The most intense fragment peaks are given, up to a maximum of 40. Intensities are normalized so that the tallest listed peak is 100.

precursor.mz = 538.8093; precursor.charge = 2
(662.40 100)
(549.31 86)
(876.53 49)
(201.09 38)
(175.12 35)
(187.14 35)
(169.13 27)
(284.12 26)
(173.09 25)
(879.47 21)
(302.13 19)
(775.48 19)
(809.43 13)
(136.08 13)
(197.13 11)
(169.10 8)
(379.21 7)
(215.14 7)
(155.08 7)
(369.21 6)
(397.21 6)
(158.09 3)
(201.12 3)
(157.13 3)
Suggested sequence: AETILGIGFR
ID confidence: 99%
Alternative assignments: nothing close
Elemental formula: C49H81N13O14
Monoisotopic mass: 1075.6026 Da
Observed mass: 1075.604 Da
Annotated peaks: 662.40 (y6), 549.31 (y5), 876.53 (y8), 201.09 (b2), 175.12 (y1), 187.14 (int. TI-CO), 284.12 (b3-H2O), 173.09 (a2), 302.13 (b3), 775.48 (y7), 197.13 (int. TI-H2O), 379.21 (y3), 215.14 (int. TI), 397.21 (b4-H2O), 158.09 (y1-NH3)

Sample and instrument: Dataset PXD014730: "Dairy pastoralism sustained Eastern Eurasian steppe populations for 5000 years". Experimental condition: organism: Homo sapiens (ancient); material: dental calculus; extract: demineralized, SP3 protein extraction. Proteins were digested with trypsin. MS/MS acquired on Q Exactive.